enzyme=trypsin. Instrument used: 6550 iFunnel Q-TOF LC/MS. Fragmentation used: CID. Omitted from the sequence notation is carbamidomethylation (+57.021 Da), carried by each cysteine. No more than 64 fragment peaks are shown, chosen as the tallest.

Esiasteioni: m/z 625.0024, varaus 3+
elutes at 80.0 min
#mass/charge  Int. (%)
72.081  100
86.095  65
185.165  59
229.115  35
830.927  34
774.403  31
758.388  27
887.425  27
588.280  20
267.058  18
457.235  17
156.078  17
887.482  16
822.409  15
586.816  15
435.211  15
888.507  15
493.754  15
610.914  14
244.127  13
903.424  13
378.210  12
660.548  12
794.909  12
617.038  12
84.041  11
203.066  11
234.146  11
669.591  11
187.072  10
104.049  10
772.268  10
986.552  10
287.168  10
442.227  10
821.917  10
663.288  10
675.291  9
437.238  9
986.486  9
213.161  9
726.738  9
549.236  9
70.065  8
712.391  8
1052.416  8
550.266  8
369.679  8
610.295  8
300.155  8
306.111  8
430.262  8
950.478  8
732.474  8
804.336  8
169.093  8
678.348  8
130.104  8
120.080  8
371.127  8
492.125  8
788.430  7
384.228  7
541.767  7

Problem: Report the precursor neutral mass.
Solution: 1871.985 Da, obtained as 3 × (m/z − 1.00728).

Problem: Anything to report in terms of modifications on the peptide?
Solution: No, nothing to report.

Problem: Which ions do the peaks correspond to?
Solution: imm. V = 72.081, imm. L/I = 86.095, a2 = 185.165, y15++ = 830.927, b7 = 774.403, y7 = 758.388, y8 = 887.425, y5 = 588.280, y4 = 457.235, y1 = 156.078, b8 = 887.482, y15-NH3++ = 822.409, b11++ = 586.816, y8-H2O++ = 435.211, y9++ = 493.754, internal-DK = 244.127, internal-EG = 187.072, imm. M = 104.049, b9 = 986.552, b4 = 442.227, y15-H2O++ = 821.917, y9 = 986.486, b2 = 213.161, internal-EGL = 300.155, imm. F = 120.080

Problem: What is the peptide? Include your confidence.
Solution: VINDKFGIVEGLMTTVH
Est. probability: 99%

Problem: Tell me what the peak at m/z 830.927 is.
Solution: The peak at m/z 830.927 is y15++: the last 15 residues (NDKFGIVEGLMTTVH), charge 2+.